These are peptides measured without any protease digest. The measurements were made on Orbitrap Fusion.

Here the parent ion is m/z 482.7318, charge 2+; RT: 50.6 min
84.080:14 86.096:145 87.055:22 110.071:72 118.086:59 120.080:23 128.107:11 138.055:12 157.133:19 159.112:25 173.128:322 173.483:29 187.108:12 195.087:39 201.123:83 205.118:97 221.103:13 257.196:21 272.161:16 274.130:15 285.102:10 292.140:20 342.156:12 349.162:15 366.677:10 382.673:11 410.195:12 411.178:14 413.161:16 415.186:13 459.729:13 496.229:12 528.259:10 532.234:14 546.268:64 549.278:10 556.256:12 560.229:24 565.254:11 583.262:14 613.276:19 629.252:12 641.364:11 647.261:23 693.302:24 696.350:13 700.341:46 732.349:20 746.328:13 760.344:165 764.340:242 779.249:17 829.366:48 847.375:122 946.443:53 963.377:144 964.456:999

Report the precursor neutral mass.
A neutral mass of 963.449 Da follows from (m/z − 1.00728) × 2.

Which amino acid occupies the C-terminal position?
Valine, i.e. V.

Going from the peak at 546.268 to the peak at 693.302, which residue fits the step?
The residue mass of methionine (M) with oxidation is 147.035, which matches the gap of 147.034.

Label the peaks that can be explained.
y1 +V 118.086
y2 +S 205.118
y5 +HGF 546.268
y6 +M(ox) 693.302
y7 +A 764.340
y7++ 382.673
b2 +SL 201.123
b3 +A 272.161
b5 +M(ox)H 556.256
b6 +G 613.276
b7 +F 760.344
b8 +S 847.375
y2-H2O 187.108
y5-H2O 528.259
y7-CH4SO 700.341
y7-H2O 746.328
b6-CH4SO 549.278
b7-CH4SO 696.350
b8-H2O 829.366
b8-H2O++ 415.186
a2 173.128
a7 732.349
precursor 964.456
internal HG 195.087
internal M(ox)H 285.102
internal HGF 342.156
internal AM(ox)HG 413.161
immonium L/I 86.096
immonium H 110.071
immonium F 120.080

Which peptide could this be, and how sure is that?
  SLAM(ox)HGFSV | secure